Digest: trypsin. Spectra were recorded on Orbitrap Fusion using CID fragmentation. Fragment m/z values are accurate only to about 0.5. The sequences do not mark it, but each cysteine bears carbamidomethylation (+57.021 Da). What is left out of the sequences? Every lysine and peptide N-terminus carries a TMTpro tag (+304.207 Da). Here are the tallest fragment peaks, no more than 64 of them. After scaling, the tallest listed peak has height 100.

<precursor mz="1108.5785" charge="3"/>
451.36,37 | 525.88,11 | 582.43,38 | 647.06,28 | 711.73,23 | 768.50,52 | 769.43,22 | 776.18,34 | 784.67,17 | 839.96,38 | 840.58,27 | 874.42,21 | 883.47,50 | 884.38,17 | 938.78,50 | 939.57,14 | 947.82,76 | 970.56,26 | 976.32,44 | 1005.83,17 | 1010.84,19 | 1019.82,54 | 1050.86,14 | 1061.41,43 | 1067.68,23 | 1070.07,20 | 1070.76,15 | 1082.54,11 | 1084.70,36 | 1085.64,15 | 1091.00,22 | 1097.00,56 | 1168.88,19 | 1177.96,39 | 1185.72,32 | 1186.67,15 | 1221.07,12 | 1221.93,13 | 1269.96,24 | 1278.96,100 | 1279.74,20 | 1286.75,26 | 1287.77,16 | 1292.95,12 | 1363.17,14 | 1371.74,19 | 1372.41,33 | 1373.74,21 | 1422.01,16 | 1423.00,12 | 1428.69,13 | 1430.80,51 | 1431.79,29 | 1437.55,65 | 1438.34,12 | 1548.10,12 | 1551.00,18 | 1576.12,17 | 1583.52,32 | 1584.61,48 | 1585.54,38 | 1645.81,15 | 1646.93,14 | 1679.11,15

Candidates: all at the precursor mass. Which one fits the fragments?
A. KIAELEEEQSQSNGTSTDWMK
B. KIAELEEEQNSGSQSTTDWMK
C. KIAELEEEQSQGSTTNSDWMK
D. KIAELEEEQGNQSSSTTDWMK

C
Matched ions (b and y): 21 for A, 20 for B, 30 for C and 20 for D.

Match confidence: confident
Peaks accounted for:
451.36,y1
525.88,b4(2+)
582.43,y2
647.06,b6(2+)
711.73,b7(2+)
768.50,y3
769.43,y3 13C
776.18,b8(2+)
839.96,b9(2+)
883.47,y4 or b10(2+)
938.78,b11-18(2+)
947.82,b11(2+)
970.56,y5
976.32,b12(2+)
1010.84,b13-18(2+)
1019.82,b13(2+)
1050.86,b4
1067.68,y6-17
1070.07,b14(2+)
1084.70,y6
1085.64,y6 13C
1168.88,b16-18(2+)
1177.96,b16(2+)
1185.72,y7
1186.67,y7 13C
1221.07,b17(2+)
1269.96,b18-18(2+)
1278.96,b18(2+)
1286.75,y8
1287.77,y8 13C
1292.95,b6
1371.74,b19(2+)
1373.74,y9
1422.01,b7
1423.00,b7 13C
1430.80,y10
1431.79,y10 13C
1437.55,b20(2+)
1551.00,b8
1645.81,y12
1646.93,y12 13C
1679.11,b9